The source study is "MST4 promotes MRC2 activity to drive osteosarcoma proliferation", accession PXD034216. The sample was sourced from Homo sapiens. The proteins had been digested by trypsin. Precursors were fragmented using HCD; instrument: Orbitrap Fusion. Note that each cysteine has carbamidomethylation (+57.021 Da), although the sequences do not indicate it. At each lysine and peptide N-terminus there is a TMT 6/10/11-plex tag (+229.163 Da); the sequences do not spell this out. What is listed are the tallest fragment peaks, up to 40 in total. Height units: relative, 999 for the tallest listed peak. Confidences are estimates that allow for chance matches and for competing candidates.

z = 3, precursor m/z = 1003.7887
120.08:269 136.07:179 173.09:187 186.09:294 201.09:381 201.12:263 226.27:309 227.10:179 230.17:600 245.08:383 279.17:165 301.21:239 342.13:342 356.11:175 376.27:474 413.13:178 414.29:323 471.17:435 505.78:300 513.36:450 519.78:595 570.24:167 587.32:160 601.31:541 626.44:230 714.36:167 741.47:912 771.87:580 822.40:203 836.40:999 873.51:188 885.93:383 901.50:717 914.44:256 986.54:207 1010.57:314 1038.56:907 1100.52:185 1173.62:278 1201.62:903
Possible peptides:
- ALVLDCHYPEDEVGQEDEAESDIF: confident
Formula: C127[13C]4H194N29[15N]O49S; Bonds covered: 14 of 23; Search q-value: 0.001; Source protein: Complement component 1 Q subcomponent-binding protein, mitochondrial (C1QBP, Q07021); Position in protein: 181-204; Peptide ends: one end was not made by the enzyme
Peaks accounted for: 120.08: immonium F, 136.07: immonium Y, 173.09: internal-EA-CO, 186.09: internal-GQ, 201.09: internal-EA, 227.10: internal-PE, 230.17: tag ion, 245.08: internal-ED, 279.17: y2, 301.21: b1, 342.13: internal-PED, 414.29: b2, 471.17: internal-PEDE, 513.36: b3, 519.78: b7^2+, 570.24: internal-PEDEV, 601.31: b8^2+, 626.44: b4, 714.36: b10^2+, 741.47: b5, 771.87: b11^2+, 836.40: b12^2+, 873.51: a6, 885.93: b13^2+, 901.50: b6, 914.44: b14^2+, 1010.57: a7, 1038.56: b7, 1173.62: a8, 1201.62: b8